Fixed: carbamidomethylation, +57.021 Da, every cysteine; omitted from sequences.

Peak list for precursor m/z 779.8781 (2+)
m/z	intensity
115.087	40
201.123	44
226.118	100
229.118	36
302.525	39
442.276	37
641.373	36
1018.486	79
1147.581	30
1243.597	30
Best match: DLSPQFDDAQPAVR (confidence 0.90)
PTMs: none
Chemical formula: C67H103N19O24
Calculated mass: 1557.7423 Da
Precursor error: -0.4 ppm
Observed mass: 1557.742 Da
Explained peaks: 201.123 is a2 | 226.118 is internal PQ | 229.118 is b2 | 442.276 is y4 | 641.373 is y6 | 1018.486 is y9 | 1243.597 is y11

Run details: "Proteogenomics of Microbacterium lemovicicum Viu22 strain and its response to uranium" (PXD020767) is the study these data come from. The sample analysed here came from Microbacterium sp. LEw-1055. Proteins separated by SDS-PAGE, bands sliced and digested with trypsin; peptides analysed by nanoLC-MS/MS on a Q Exactive HF with a 180-min gradient. Experimental condition: strain: Viu22. Proteolysis was carried out with trypsin. These spectra were measured on Q Exactive HF.